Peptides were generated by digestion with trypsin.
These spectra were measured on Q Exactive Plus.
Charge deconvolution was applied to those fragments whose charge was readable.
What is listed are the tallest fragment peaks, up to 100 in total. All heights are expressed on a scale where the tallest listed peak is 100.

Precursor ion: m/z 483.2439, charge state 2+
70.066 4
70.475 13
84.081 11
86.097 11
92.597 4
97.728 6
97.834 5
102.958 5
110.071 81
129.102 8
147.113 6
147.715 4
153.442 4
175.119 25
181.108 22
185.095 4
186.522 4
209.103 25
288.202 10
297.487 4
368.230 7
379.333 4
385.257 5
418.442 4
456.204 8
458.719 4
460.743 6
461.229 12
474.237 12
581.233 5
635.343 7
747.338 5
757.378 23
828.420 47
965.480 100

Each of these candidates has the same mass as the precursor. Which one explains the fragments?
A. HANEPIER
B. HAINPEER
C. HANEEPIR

HANEEPIR, labeled C. How many b and y ions does each candidate match? 4 for A, 4 for B and 7 for C.

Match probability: 0.99
Peak labels: imm(P) = 70.07; imm(L/I) = 86.10; imm(H) = 110.07; y1 = 175.12; a2 = 181.11; b2 = 209.10; y2 = 288.20; y3-NH3 = 368.23; y3 = 385.26; parent-H2O^2+ = 474.24; b5 = 581.23; y6 = 757.38; y7 = 828.42; parent = 965.48